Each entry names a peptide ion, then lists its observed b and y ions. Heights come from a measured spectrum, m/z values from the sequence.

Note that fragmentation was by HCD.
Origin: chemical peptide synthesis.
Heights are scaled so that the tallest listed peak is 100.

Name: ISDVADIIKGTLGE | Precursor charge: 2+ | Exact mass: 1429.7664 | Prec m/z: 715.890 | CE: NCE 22
148.06=16 = y1
201.12=27 = b2
205.08=50 = y2
316.15=60 = b3
318.17=26 = y3
415.22=56 = b4
419.21=3 = y4
476.24=30 = y5
486.26=40 = b5
508.78=1 = y10++
557.31=8 = b11++
558.32=2 = y11++
601.28=40 = b6
604.33=60 = y6
613.85=12 = b12++
615.83=4 = y12++
642.36=11 = b13++
659.35=6 = y13++
714.37=53 = b7
717.41=86 = y7
827.45=28 = b8
830.50=27 = y8
945.53=74 = y9
955.55=9 = b9
1012.57=2 = b10
1016.56=100 = y10
1113.61=22 = b11
1115.63=12 = y11
1226.70=20 = b12
1230.66=20 = y12
1283.72=5 = b13
1317.69=11 = y13

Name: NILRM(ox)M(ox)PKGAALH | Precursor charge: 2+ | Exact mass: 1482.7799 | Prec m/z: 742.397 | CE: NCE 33
156.08=100 = y1
228.13=8 = b2
269.16=20 = y2
340.20=6 = y3
341.22=1 = b3
411.24=2 = y4
468.26=9 = y5
497.32=4 = b4
572.80=1 = b10++
608.32=4 = b11++
628.83=1 = y11++
644.35=2 = b5
664.86=7 = b12++
693.40=5 = y7
791.39=5 = b6
1016.54=3 = b8
1144.60=2 = b10
1215.63=2 = b11
1328.72=7 = b12

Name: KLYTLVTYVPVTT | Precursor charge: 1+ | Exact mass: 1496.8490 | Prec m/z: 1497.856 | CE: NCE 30
242.19=3 = b2
405.25=11 = b3
417.23=11 = y4
506.30=10 = b4
619.38=29 = b5
718.45=55 = b6
819.50=28 = b7
982.56=68 = b8
1081.63=100 = b9
1178.68=5 = b10
1277.75=3 = b11

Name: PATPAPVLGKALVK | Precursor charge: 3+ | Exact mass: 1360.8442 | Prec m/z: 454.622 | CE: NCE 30
147.11=29 = y1
169.10=72 = b2
246.18=8 = y2
270.14=51 = b3
279.70=1 = y5++
308.21=5 = y6++
359.27=6 = y3
364.76=17 = y7++
367.20=2 = b4
414.29=3 = y8++
430.30=13 = y4
438.23=100 = b5
462.82=98 = y9++
498.33=19 = y10++
502.30=4 = b11++
535.29=4 = b6
546.86=58 = y11++
558.40=5 = y5
558.84=1 = b12++
597.38=34 = y12++
608.38=1 = b13++
615.42=66 = y6
632.90=6 = y13++
634.36=23 = b7
728.50=63 = y7
747.44=2 = b8
804.46=1 = b9
827.57=13 = y8
924.62=35 = y9
995.66=6 = y10
1092.71=4 = y11

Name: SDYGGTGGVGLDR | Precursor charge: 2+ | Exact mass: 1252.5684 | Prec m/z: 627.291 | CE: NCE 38
175.12=67 = y1
203.07=26 = b2
290.15=11 = y2
366.13=3 = b3
387.71=1 = y8++
403.23=4 = y3
423.15=2 = b4
460.25=45 = y4
480.17=2 = b5
559.32=13 = y5
616.34=26 = y6
673.36=70 = y7
774.41=28 = y8
831.43=45 = y9
888.45=100 = y10
1051.52=13 = y11
1166.54=1 = y12

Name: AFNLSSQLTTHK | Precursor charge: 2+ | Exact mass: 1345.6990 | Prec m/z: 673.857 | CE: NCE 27
147.11=16 = y1
219.11=38 = b2
284.17=13 = y2
333.16=100 = b3
385.22=15 = y3
446.24=21 = b4
451.24=4 = y8++
486.27=25 = y4
507.78=8 = y9++
533.27=8 = b5
564.80=51 = y10++
599.35=20 = y5
620.30=3 = b6
638.34=17 = y11++
727.41=9 = y6
748.36=4 = b7
814.44=37 = y7
861.45=3 = b8
901.47=97 = y8
1014.56=30 = y9
1128.60=27 = y10

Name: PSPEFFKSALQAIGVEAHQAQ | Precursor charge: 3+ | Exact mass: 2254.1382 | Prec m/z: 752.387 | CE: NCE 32
147.08=14 = y1
185.09=48 = b2
218.11=6 = y2
346.17=10 = y3
411.19=11 = b4
476.75=4 = y9++
483.23=24 = y4
512.26=2 = y10++
554.27=20 = y5
558.26=12 = b5
616.82=2 = b11++
652.34=6 = b12++
683.31=23 = y6
705.32=21 = b6
782.38=16 = y7
833.42=5 = b7
839.40=100 = y8
849.45=6 = y16++
922.99=7 = y17++
952.48=28 = y9
987.51=5 = y18++
991.49=7 = b9
1023.52=24 = y10
1036.03=18 = y19++
1079.55=5 = y20++
1104.57=8 = b10
1151.58=6 = y11
1232.63=6 = b11
1264.66=5 = y12
1303.67=6 = b12
1335.70=4 = y13
1422.73=5 = y14